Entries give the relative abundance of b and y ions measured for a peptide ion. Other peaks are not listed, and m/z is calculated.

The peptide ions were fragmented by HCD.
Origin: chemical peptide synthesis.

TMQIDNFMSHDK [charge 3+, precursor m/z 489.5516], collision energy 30
<peaks>
147.11:15 "y1"
233.10:36 "b2"
262.14:34 "y2"
309.14:4 "y5++"
361.15:22 "b3"
382.67:11 "y6++"
399.20:36 "y3"
439.69:12 "y7++"
474.24:7 "b4"
486.23:100 "y4"
497.21:23 "y8++"
553.75:24 "y9++"
589.27:3 "b5"
617.27:93 "y5"
617.78:17 "y10++"
703.31:9 "b6"
764.34:45 "y6"
850.38:3 "b7"
878.38:28 "y7"
993.41:65 "y8"
1106.49:14 "y9"
</peaks>

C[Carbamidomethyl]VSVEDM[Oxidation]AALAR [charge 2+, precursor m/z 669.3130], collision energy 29
<peaks>
175.12:6 "y1"
246.16:9 "y2"
260.11:49 "b2"
347.14:20 "b3"
359.24:8 "y3"
430.28:6 "y4"
446.21:1 "b4"
446.71:1 "y8++"
501.31:6 "y5"
575.25:2 "b5"
648.35:9 "y6"
763.38:19 "y7"
892.42:51 "y8"
991.49:21 "y9"
1078.52:100 "y10"
1177.59:1 "y11"
</peaks>

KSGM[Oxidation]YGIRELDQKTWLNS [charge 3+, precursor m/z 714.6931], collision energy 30
<peaks>
106.05:19 "y1"
216.13:23 "b2"
220.09:90 "y2"
333.18:31 "y3"
519.26:22 "y4"
576.30:23 "b10++"
633.81:95 "b11++"
695.36:13 "y11++"
697.84:49 "b12++"
761.89:57 "b13++"
780.41:27 "y13++"
812.41:56 "b14++"
861.94:16 "y14++"
876.46:34 "y7"
905.45:40 "b15++"
961.99:28 "b16++"
963.97:43 "y16++"
1007.49:100 "y17++"
1266.61:16 "b11"
</peaks>

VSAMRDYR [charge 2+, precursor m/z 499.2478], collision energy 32
<peaks>
175.12:8 "y1"
187.11:3 "b2"
258.14:2 "b3"
338.18:100 "y2"
370.68:1 "y5++"
406.20:1 "y6++"
449.71:3 "y7++"
453.21:2 "y3"
545.29:3 "b5"
660.31:82 "b6"
811.39:1 "y6"
823.38:2 "b7"
898.42:1 "y7"
</peaks>

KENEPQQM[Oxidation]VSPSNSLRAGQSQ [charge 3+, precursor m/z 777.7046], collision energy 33
<peaks>
147.08:25 "y1"
234.11:34 "y2"
258.14:4 "b2"
299.65:1 "b5++"
362.17:1 "y3"
363.67:13 "b6++"
372.19:14 "b3"
419.19:10 "y4"
427.70:26 "b7++"
490.23:4 "y5"
501.22:100 "b8++"
501.23:100 "b4"
550.76:6 "b9++"
572.79:35 "y11++"
594.27:12 "b10++"
598.28:4 "b5"
616.30:8 "y12++"
642.80:2 "b11++"
646.33:15 "y6"
726.34:21 "b6"
759.41:13 "y7"
846.44:16 "y8"
854.40:22 "b7"
915.94:3 "y17++"
921.44:3 "b16++"
956.96:1 "b17++"
960.49:17 "y9"
1001.44:14 "b8"
1047.52:17 "y10"
1049.50:5 "b19++"
1093.02:1 "b20++"
1100.50:7 "b9"
1144.57:92 "y11"
1187.54:9 "b10"
1231.60:26 "y12"
1330.67:5 "y13"
</peaks>

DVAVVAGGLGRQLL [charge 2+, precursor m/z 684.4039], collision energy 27
<peaks>
132.10:3 "y1"
215.10:25 "b2"
245.19:8 "y2"
286.14:100 "b3"
373.24:3 "y3"
378.74:1 "y7++"
385.21:96 "b4"
407.25:1 "y8++"
442.77:1 "y9++"
484.28:34 "b5"
492.30:3 "y10++"
498.29:9 "b11++"
529.35:7 "y4"
541.84:2 "y11++"
555.31:19 "b6"
562.31:8 "b12++"
577.36:1 "y12++"
586.37:27 "y5"
612.34:6 "b7"
618.86:4 "b13++"
669.36:6 "b8"
699.45:7 "y6"
756.47:20 "y7"
782.44:4 "b9"
813.49:71 "y8"
839.46:2 "b10"
884.53:73 "y9"
983.60:58 "y10"
995.56:10 "b11"
1082.67:8 "y11"
1123.62:15 "b12"
1153.71:5 "y12"
1236.71:1 "b13"
</peaks>